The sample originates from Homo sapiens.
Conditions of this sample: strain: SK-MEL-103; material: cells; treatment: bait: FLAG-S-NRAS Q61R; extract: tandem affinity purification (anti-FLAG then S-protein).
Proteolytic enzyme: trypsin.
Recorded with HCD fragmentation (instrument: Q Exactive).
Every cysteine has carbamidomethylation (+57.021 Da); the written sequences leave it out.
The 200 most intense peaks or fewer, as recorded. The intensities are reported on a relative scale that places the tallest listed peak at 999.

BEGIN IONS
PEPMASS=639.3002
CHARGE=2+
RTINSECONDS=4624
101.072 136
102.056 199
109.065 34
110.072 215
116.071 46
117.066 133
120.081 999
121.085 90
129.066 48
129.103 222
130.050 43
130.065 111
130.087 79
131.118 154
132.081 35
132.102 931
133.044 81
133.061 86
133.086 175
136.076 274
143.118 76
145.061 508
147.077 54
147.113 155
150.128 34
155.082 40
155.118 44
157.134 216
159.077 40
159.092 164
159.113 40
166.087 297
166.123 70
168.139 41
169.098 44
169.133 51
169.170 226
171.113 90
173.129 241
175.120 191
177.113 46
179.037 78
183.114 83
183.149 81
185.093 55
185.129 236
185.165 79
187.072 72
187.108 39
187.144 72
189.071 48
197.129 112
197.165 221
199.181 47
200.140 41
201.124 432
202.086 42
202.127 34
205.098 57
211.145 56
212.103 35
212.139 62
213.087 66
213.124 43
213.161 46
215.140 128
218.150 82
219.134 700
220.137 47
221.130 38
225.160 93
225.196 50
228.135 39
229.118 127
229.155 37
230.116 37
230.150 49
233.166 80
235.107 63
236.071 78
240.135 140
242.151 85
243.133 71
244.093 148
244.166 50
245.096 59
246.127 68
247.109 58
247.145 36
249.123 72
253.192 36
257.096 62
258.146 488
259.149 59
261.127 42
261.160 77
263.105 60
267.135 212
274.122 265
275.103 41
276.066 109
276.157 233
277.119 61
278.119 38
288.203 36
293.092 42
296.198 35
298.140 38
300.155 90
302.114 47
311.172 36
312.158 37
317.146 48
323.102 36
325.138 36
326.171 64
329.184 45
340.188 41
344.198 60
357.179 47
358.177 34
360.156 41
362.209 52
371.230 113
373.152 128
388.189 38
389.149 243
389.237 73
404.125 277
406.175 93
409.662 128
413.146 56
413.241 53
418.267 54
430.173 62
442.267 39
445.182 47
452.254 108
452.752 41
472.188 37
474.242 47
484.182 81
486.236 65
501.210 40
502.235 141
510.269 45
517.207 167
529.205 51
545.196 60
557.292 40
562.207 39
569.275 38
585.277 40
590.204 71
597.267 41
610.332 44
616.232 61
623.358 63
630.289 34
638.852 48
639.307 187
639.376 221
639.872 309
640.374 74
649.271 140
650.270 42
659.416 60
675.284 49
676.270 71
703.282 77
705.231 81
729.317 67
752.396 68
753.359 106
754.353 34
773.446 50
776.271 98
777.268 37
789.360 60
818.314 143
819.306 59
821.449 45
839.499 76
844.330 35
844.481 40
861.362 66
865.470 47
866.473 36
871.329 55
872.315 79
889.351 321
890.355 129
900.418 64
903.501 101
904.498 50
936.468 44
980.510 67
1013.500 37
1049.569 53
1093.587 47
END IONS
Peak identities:
  101.07 imm(Q)
  132.10 y1
  133.04 imm(C(cam))
  159.09 imm(W)
  201.12 y2-H2O
  202.13 y2-H2O isotope
  219.13 y2
  220.14 y2 isotope
  242.15 int(ALG)
  246.13 a2
  258.15 y3-H2O
  259.15 y3-H2O isotope
  274.12 b2
  276.16 y3
  300.16 int(DAL)
  329.18 int(ALGS)
  357.18 int(DALG)
  371.23 y4-H2O
  373.15 int(WDA)
  389.15 b3
  389.24 y4
  404.13 int(CDQ)
  430.17 int(DQW)
  442.27 y5-H2O
  486.24 int(WDAL)
  501.21 int(QWDA)
  517.21 b4
  545.20 int(DQWD)
  557.29 y6-H2O
  590.20 int(CDQW)
  630.29 parent-H2O^2+
  703.28 b5
  818.31 b6
  861.36 a7
  889.35 b7
  890.36 b7 isotope
Candidates, best first:
1. ICDQWDALGSL: very high
PTMs: only the fixed ones | Theoretical neutral mass: 1276.5758 Da | Precursor error: +7.9 ppm | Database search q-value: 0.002 | Source protein: Alpha-actinin-4 (ACTN4, O43707) | Residues: 498-508 | Organism: Homo sapiens | Cleavage: one end was not made by the enzyme | Stretches of unproven order: I1-C2